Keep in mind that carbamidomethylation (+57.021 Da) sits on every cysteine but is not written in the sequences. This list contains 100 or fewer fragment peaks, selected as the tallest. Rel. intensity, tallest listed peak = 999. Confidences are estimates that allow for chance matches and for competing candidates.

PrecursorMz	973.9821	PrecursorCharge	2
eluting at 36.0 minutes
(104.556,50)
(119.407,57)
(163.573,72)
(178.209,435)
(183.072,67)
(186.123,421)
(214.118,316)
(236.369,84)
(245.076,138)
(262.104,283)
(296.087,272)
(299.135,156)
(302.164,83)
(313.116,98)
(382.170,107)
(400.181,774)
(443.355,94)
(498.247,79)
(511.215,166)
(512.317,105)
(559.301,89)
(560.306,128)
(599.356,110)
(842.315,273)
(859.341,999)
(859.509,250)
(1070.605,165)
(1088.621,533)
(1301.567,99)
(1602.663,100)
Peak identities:
382.170	b5-H2O
400.181	b5
842.315	b10-NH3
859.341	b10
1088.621	y11
Shortlist:
1) GDVGASGEQ[Deamidated]GIPGPPGPQGIR [tentative, 50%]
Neutral mass: 1945.950 Da

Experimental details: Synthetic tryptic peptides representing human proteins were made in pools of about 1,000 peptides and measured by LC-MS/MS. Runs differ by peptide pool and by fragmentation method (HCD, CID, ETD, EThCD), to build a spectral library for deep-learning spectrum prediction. Sample conditions: run type: standard; material: synthetic tryptic peptide pool. Acquisition: HCD on Orbitrap Fusion ETD. The sample consists of synthetic peptides.